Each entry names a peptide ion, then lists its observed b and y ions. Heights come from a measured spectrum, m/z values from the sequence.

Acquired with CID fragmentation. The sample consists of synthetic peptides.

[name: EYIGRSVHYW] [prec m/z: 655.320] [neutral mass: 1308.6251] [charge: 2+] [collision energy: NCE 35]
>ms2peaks
• 553.275:100 <b9^2+>
• 471.743:61 <b8^2+>
• 942.479:50 <b8>
• 368.160:34 <y2>
• 463.219:22 <b4>
• 805.420:21 <b7>
• 505.219:13 <y3>
• 509.267:12 <y8^2+>
• 904.442:12 <y7>
• 590.799:10 <y9^2+>
• 619.320:7 <b5>
• 1017.526:5 <y8>
• 293.113:4 <b2>
• 1105.542:4 <b9>
• 205.097:4 <y1>
• 604.288:3 <y4>
• 706.352:2 <b6>
• 691.320:2 <y5>
• 452.725:2 <y7^2+>
• 406.197:1 <b3>
• 424.214:1 <y6^2+>
• 847.421:1 <y6>
• 310.164:1 <b5^2+>
• 403.214:1 <b7^2+>
• 346.164:1 <y5^2+>
• 1180.590:1 <y9>
$$$$

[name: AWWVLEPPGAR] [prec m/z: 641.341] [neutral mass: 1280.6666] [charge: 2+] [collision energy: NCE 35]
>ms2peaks
• 497.283:100 <y5>
• 785.398:83 <b6>
• 626.326:39 <y6>
• 739.410:30 <y7>
• 543.271:23 <b4>
• 656.355:20 <b5>
• 512.782:15 <y9^2+>
• 838.478:12 <y8>
• 444.203:12 <b3>
• 1024.557:8 <y9>
• 258.124:5 <b2>
• 400.230:2 <y4>
• 882.451:2 <b7>
• 1107.562:1 <b10>
• 605.822:1 <y10^2+>
• 1036.525:1 <b9>
• 246.156:1 <y2>
• 303.178:1 <y3>
• 979.504:1 <b8>
• 370.208:1 <y7^2+>
• 419.743:1 <y8^2+>
• 249.145:1 <y5^2+>
$$$$

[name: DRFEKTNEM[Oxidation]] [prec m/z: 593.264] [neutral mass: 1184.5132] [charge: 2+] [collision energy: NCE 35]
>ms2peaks
• 535.750:100 <y8^2+>
• 548.246:36 <b4>
• 676.341:32 <b5>
• 510.741:32 <b8^2+>
• 891.432:14 <b7>
• 1020.474:12 <b8>
• 638.281:10 <y5>
• 914.392:8 <y7>
• 272.135:7 <b2>
• 777.389:7 <b6>
• 409.139:4 <y3>
• 295.096:4 <y2>
• 419.204:4 <b3>
• 446.220:3 <b7^2+>
• 767.324:3 <y6>
• 389.198:1 <b6^2+>
• 457.700:1 <y7^2+>
• 384.166:1 <y6^2+>
• 166.053:1 <y1>
• 319.644:1 <y5^2+>
$$$$

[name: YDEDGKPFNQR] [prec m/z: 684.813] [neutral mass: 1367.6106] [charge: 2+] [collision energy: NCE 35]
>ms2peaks
• 661.342:100 <y5>
• 846.458:23 <y7>
• 545.767:22 <y9^2+>
• 523.167:12 <b4>
• 708.284:8 <b6>
• 279.098:7 <b2>
• 423.733:6 <y7^2+>
• 481.246:5 <y8^2+>
• 603.281:5 <y10^2+>
• 961.485:4 <y8>
• 580.189:4 <b5>
• 417.220:3 <y3>
• 789.437:3 <y6>
• 408.140:3 <b3>
• 564.289:2 <y4>
• 303.178:1 <y2>
• 1090.528:1 <y9>
• 952.405:1 <b8>
• 395.222:1 <y6^2+>
• 1194.506:1 <b10>
• 805.336:1 <b7>
• 331.174:1 <y5^2+>
• 1066.448:1 <b9>
• 1205.555:1 <y10>
$$$$

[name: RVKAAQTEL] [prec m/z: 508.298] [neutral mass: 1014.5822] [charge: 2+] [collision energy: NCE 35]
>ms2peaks
• 442.751:100 <b8^2+>
• 654.405:72 <b6>
• 490.251:43 <y4>
• 384.272:27 <b3>
• 526.346:25 <b5>
• 755.452:23 <b7>
• 455.309:22 <b4>
• 378.230:16 <b7^2+>
• 362.192:14 <y3>
• 256.177:11 <b2>
• 327.706:8 <b6^2+>
• 228.158:6 <b4^2+>
• 884.495:4 <b8>
• 760.420:3 <y7>
• 430.248:3 <y8^2+>
• 261.145:3 <y2>
• 561.288:3 <y5>
• 380.714:2 <y7^2+>
• 859.488:2 <y8>
• 632.325:2 <y6>
• 263.677:1 <b5^2+>
$$$$

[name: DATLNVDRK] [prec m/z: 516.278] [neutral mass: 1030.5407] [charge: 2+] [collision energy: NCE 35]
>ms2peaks
• 458.764:100 <y8^2+>
• 631.352:96 <y5>
• 303.214:73 <y2>
• 423.246:66 <y7^2+>
• 744.436:41 <y6>
• 614.314:35 <b6>
• 288.119:24 <b3>
• 418.241:23 <y3>
• 372.722:21 <y6^2+>
• 729.341:18 <b7>
• 187.071:15 <b2>
• 845.484:14 <y7>
• 885.442:12 <b8>
• 401.203:9 <b4>
• 316.180:5 <y5^2+>
• 443.225:3 <b8^2+>
• 259.158:1 <y4^2+>
• 147.113:1 <y1>
• 517.309:1 <y4>
• 916.521:1 <y8>
• 515.246:1 <b5>
$$$$

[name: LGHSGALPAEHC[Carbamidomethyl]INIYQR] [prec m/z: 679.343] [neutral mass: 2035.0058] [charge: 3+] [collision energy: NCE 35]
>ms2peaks
• 616.796:100 <y9^2+>
• 864.928:85 <y15^2+>
• 821.412:57 <y14^2+>
• 700.841:38 <y11^2+>
• 636.346:21 <b7>
• 552.274:18 <y8^2+>
• 966.483:17 <y7>
• 806.452:14 <y6>
• 757.383:13 <y12^2+>
• 693.368:13 <y5>
• 615.788:11 <b12^2+>
• 792.901:10 <y13^2+>
• 308.172:8 <b3>
• 466.241:8 <y3>
• 933.457:7 <y16^2+>
• 933.479:7 <b10>
• 535.773:7 <b11^2+>
• 395.204:6 <b4>
• 652.314:6 <y10^2+>
• 579.325:5 <y4>
• 290.166:5 <y4^2+>
• 729.351:5 <b14^2+>
• 785.893:5 <b15^2+>
• 523.262:4 <b6>
• 452.225:3 <b5>
• 467.243:3 <b10^2+>
• 804.436:3 <b9>
• 931.454:3 <b17^2+>
• 867.425:3 <b16^2+>
• 1103.542:2 <y8>
• 733.399:2 <b8>
• 367.203:2 <b8^2+>
• 303.178:2 <y2>
• 1400.674:1 <y11>
• 672.330:1 <b13^2+>
• 262.135:1 <b6^2+>
• 402.722:1 <b9^2+>
• 483.745:1 <y7^2+>
• 1070.538:1 <b11>
• 1230.568:1 <b12>
• 1232.584:1 <y9>
• 347.188:1 <y5^2+>
• 1343.652:1 <b13>
• 403.730:1 <y6^2+>
• 1641.817:1 <y14>
• 1303.621:1 <y10>
$$$$

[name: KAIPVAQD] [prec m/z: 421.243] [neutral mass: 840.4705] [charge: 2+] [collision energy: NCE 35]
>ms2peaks
• 529.262:100 <y5>
• 313.223:89 <b3>
• 509.345:29 <b5>
• 708.440:26 <b7>
• 580.382:24 <b6>
• 354.724:18 <b7^2+>
• 333.140:12 <y3>
• 262.103:11 <y2>
• 200.139:9 <b2>
• 290.694:8 <b6^2+>
• 134.045:6 <y1>
• 642.346:3 <y6>
• 410.276:2 <b4>
• 432.209:2 <y4>
• 713.383:1 <y7>
• 255.176:1 <b5^2+>
• 205.642:1 <b4^2+>
$$$$